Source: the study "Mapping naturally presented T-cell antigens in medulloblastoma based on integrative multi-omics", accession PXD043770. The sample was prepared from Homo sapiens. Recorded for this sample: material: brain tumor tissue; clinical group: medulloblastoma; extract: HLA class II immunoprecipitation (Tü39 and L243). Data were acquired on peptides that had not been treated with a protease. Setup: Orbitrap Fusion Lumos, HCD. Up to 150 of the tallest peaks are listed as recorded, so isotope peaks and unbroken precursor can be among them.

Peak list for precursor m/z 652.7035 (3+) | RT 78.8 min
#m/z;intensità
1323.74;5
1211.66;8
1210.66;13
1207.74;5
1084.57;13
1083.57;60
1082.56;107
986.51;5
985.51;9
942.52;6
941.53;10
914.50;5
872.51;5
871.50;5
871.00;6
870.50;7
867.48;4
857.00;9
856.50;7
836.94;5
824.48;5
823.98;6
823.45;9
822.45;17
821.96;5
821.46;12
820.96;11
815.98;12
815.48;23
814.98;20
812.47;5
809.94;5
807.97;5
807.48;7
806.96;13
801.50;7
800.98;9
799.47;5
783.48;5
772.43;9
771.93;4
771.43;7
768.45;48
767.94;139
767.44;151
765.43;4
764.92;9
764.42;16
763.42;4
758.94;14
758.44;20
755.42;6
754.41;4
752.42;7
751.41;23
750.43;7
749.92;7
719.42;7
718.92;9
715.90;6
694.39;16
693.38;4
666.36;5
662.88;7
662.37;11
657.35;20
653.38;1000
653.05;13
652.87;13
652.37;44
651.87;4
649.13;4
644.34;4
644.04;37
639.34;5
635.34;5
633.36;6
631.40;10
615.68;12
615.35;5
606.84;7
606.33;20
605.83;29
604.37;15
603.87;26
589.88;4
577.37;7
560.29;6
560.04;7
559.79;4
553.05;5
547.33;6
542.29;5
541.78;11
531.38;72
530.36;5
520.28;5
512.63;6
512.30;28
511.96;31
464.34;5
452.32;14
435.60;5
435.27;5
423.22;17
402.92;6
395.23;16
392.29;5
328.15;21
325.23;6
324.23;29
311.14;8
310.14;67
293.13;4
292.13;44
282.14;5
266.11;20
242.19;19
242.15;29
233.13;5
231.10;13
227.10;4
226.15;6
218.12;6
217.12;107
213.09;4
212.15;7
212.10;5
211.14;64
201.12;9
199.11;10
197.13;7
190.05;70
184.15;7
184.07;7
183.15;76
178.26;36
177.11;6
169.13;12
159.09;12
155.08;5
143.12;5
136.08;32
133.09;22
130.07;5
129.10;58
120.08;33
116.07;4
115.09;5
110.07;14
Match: [Gln->pyro-Glu]-QTPLPLIKPYAGPRLPPD
Confidence: firm
Molecular formula: C93H146N22O24
Calculated mass: 1955.0880 Da
Precursor error: +0.3 ppm
Share of listed intensity explained: 33%
Cleavages seen: 14 of 17
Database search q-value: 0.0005
From protein: Transcription initiation factor TFIID subunit 9B (TAF9B, Q9HBM6)
Residues: 101-118
Protein's organism: Homo sapiens
Order not shown by the fragments: Q1-T2, P13-R14, P17-D18
Explained peaks:
767.44 y14(2+)
767.94 y14(2+) 13C
1082.56 y10
310.14 b3
1083.57 y10 13C
768.45 y14(2+) 13C2
292.13 b3-H2O
136.08 Imm-Y
324.23 int LPL
605.83 y11(2+)
751.41 y7
815.48 b15(2+) 13C
328.15 y3
758.44 b14(2+)
814.98 b15(2+)
606.33 y11(2+) 13C
423.22 b4
822.45 y8
694.39 y6
395.23 a4
758.94 b14(2+) 13C
452.32 int PLIK
231.10 y2
1084.57 y10 13C2
1210.66 y11
815.98 b15(2+) 13C2
541.78 y10(2+)
662.37 y12(2+)
718.92 y13(2+)
985.51 y9
823.45 y8 13C
1211.66 y11 13C
311.14 b3 13C
749.92 b14-NH3(2+)
662.88 y12(2+) 13C
750.43 b14-NH3(2+) 13C
606.84 y11(2+) 13C2
719.42 y13(2+) 13C
633.36 b6
823.98 y15(2+)
325.23 int LPL 13C
824.48 y15(2+) 13C
520.28 b5
542.29 y10(2+) 13C
1323.74 y12
615.35 b6-H2O
282.14 a3
986.51 y9 13C
213.09 b2
293.13 b3-H2O 13C